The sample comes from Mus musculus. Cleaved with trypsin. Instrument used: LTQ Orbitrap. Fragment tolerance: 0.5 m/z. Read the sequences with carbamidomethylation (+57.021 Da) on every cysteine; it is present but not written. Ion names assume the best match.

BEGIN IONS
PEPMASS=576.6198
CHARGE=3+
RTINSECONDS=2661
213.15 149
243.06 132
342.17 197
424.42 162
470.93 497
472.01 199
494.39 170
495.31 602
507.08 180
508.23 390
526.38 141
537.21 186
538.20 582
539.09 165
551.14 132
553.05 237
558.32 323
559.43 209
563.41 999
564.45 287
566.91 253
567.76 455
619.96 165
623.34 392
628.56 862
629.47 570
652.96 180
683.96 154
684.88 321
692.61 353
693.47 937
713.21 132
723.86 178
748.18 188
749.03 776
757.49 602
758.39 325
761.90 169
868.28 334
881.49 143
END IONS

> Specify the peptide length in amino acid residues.
A total of 15 residues.

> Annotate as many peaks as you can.
y5 (495.31), y6 (623.34), y8 (881.49), y9^2+ (508.23), b2 (213.15), b3 (342.17), b6 (713.21), b11^2+ (652.96), b13^2+ (723.86), b7^2+ or y4 (424.42)

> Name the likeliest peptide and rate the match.
DPEEIEK[Label:13C(6)]EEQAAAEK[Label:13C(6)] - 99%

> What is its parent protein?
Small ribosomal subunit protein uS2 (Rpsa, P14206), residues 206 to 220.